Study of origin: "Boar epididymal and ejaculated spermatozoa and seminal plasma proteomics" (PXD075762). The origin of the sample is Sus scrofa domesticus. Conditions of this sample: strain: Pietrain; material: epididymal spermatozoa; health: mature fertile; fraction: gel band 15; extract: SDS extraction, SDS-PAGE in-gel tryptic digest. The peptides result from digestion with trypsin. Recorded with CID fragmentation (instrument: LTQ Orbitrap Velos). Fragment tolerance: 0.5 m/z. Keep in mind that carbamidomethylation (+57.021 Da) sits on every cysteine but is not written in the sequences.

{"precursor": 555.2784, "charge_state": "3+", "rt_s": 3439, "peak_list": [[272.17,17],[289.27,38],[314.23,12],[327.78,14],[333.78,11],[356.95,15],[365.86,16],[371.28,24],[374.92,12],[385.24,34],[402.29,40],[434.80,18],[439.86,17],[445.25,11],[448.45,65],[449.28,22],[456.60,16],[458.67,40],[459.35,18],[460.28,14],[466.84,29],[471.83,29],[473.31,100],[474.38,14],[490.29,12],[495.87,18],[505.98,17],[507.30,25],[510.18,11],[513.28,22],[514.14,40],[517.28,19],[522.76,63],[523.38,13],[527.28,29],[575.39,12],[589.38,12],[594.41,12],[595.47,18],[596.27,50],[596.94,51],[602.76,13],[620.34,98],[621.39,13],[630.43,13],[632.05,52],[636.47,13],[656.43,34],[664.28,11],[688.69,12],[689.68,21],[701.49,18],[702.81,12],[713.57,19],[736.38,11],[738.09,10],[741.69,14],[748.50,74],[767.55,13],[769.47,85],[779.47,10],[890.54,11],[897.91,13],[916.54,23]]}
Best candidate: GRSPEEIFQM(+15.99)ALNR (prob. 0.99)
Modified residues: oxidation on M10
Monoisotopic mass: 1662.8148 Da
Error: -0.9 ppm
Intensity explained: 54%
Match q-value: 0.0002
Protein match: Amine oxidase (IL4I1, A0A8D0TQD1)
Location: 185-198
Observed mass: 1662.813 Da
Stretches of unproven order: G1-E5, N13-R14
Interpreted peaks: 272.17: y2-NH3, 289.27: y2, 374.92: y6²⁺, 385.24: b7²⁺, 402.29: y3, 448.45: y7²⁺, 458.67: b8²⁺, 473.31: y4, 474.38: y4 iso1, 522.76: b9²⁺, 527.28: b5, 596.27: b10²⁺, 620.34: y5, 621.39: y5 iso1, 632.05: b11²⁺, 656.43: b6, 688.69: b12²⁺, 748.50: y6, 769.47: b7, 916.54: b8